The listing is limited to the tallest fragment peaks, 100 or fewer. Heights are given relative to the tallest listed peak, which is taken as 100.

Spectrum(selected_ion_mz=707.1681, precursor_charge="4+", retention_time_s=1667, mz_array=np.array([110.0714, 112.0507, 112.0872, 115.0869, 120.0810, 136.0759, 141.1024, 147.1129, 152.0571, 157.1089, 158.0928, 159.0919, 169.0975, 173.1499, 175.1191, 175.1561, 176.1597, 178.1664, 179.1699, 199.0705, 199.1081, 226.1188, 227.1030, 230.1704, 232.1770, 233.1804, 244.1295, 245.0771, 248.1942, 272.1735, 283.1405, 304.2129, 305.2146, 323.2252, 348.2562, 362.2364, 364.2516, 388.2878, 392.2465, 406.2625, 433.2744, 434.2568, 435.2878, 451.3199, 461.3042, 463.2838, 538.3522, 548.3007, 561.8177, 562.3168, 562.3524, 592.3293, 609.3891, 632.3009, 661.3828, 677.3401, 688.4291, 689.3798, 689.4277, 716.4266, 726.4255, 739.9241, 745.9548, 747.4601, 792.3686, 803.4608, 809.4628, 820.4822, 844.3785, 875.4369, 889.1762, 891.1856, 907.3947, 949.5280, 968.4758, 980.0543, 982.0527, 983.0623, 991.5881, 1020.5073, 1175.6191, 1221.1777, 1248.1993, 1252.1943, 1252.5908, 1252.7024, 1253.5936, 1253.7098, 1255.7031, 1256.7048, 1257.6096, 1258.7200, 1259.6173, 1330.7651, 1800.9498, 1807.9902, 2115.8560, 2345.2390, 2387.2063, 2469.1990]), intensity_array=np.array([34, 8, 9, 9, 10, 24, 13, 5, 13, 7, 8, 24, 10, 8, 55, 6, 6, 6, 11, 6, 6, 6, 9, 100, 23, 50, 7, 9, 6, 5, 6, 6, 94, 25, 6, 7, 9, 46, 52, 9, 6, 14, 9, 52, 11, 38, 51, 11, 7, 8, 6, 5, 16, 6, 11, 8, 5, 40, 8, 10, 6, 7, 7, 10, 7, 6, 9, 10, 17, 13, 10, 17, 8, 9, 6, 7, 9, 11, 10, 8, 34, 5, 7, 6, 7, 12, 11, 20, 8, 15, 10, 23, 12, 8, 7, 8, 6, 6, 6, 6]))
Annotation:
y1+ +K[TMTpro]	451.3199
y2+ +S	538.3522
y3+ +A	609.3891
y5+ +NP	820.4822
y6+ +E	949.5280
y8+ +PE	1175.6191
b1+ +[TMTpro]-S	392.2465
b2+ +A	463.2838
b4+ +PE	689.3798
y4-H2O+	688.4291
y5-NH3+	803.4608
a1+	364.2516
a2+	435.2878
a4+	661.3828
internal NPA	283.1405
intact tag	305.2146
Candidates:
1) [TMTpro]-SAPEPK[TMTpro]K[TMTpro]PEENPASK[TMTpro] | firm
Chemical formula: C101[13C]28H213N23[15N]8O37
Explained intensity: 30%
Backbone bonds with an ion: 9 of 14
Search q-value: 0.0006
From protein: Eukaryotic translation initiation factor 4B (EIF4B, P23588)
Protein positions: 572-586
Neutral mass: 2824.643 Da
Order not fixed by the main ion series: P3-E4, P5-K7, P8-E9, N11-P12

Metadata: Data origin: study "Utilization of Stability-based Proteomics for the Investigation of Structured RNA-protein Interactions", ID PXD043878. Source species: Homo sapiens. Conditions of this sample: strain: LNCaP; material: nuclear lysate. Cleavage enzyme: trypsin. Instrument: Orbitrap Exploris 480; fragmentation: HCD.